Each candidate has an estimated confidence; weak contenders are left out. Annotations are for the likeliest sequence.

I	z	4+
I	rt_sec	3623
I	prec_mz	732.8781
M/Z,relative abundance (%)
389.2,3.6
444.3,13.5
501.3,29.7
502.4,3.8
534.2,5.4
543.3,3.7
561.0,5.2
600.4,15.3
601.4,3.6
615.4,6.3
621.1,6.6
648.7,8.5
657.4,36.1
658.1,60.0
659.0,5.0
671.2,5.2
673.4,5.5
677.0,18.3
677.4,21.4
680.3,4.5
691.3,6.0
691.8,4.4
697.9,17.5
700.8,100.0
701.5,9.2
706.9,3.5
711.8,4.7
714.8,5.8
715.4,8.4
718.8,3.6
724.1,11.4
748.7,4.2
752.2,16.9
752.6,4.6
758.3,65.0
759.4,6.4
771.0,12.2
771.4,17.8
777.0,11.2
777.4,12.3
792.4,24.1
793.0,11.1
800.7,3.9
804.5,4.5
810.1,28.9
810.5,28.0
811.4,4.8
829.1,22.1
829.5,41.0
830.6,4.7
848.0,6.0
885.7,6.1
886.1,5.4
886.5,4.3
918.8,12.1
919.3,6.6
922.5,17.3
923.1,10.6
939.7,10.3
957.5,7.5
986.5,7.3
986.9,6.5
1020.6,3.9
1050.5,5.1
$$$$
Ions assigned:
mz,ion
444.3,y4
501.3,y5
502.4,y5 isotope
543.3,y12^2
600.4,y6
601.4,y6 isotope
657.4,y7
658.1,b14^3
673.4,y14^2
700.8,b16^3
758.3,y8 or b18^3
777.4,b19^3
792.4,b11^2
829.1,b21^3
829.5,y9
830.6,y9 isotope
918.8,b24^3
922.5,b13^2
957.5,y11
986.5,b14^2
1050.5,b16^2
Peptide call: (tmtpro)-VESHNHPSYVEPYQGAATGVGGIVR - 0.99
Mods: a TMTpro tag on the N-terminus
Bonds covered: 9 of 24
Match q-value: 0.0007
Protein match: Phosphoribosylformylglycinamidine synthase subunit PurL (purL, A0A291QBA2)
Residues: 101-125
Protein's organism: Streptomyces formicae

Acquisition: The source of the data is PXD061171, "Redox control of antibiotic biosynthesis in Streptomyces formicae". Organism: Streptomyces formicae. Conditions of this sample: material: whole-cell biomass; medium: SFM agar; time: 5 days growth. Digested with trypsin. Acquisition: CID on Orbitrap Eclipse. Fragment tolerance: 0.5 m/z.